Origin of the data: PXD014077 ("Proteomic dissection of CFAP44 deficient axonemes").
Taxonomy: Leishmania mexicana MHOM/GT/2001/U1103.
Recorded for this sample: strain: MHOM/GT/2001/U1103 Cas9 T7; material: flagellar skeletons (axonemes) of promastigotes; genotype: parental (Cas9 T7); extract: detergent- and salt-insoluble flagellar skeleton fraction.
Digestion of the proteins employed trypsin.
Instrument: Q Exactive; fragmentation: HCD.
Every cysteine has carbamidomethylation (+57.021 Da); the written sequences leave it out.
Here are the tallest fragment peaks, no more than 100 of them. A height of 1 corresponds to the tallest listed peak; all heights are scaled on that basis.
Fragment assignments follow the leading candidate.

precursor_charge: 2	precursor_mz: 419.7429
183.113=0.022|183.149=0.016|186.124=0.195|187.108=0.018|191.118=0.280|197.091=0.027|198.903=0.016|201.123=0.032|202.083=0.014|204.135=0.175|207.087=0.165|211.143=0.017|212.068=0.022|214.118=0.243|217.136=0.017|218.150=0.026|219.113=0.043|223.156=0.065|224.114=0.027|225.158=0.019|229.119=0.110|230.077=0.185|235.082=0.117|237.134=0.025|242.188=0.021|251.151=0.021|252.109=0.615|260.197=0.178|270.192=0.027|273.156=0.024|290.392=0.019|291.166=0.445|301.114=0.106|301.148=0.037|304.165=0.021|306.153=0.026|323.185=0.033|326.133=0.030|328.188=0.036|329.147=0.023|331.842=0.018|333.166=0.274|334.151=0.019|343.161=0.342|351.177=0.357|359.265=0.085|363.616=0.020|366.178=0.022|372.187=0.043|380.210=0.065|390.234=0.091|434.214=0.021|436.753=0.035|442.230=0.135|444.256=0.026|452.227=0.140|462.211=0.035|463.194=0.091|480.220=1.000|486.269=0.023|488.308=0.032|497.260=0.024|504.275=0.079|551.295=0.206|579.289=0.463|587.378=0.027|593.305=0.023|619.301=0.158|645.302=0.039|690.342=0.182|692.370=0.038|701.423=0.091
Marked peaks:
  260.197 y2 +LK
  359.265 y3 +V
  488.308 y4 +E
  587.378 y5 +V
  701.423 y6 +N
  252.109 b2 +HN
  351.177 b3 +V
  480.220 b4 +E
  579.289 b5 +V
  692.370 b6 +L
  242.188 y2-H2O
  235.082 b2-NH3
  333.166 b3-H2O
  334.151 b3-NH3
  462.211 b4-H2O
  463.194 b4-NH3
  224.114 a2
  323.185 a3
  452.227 a4
  551.295 a5
  186.124 internal-NV-CO
  201.123 internal-VE-CO
  214.118 internal-NV
  229.119 internal-VE
  328.188 internal-VEV
  343.161 internal-NVE
  442.230 internal-NVEV
Assignment: HNVEVLK (99%)
Modified residues: none
Precursor mass error: +0.5 ppm
Matched intensity: 64%
Bond coverage: 6 of 6
Observed mass: 837.471 Da
Order not shown by the fragments: none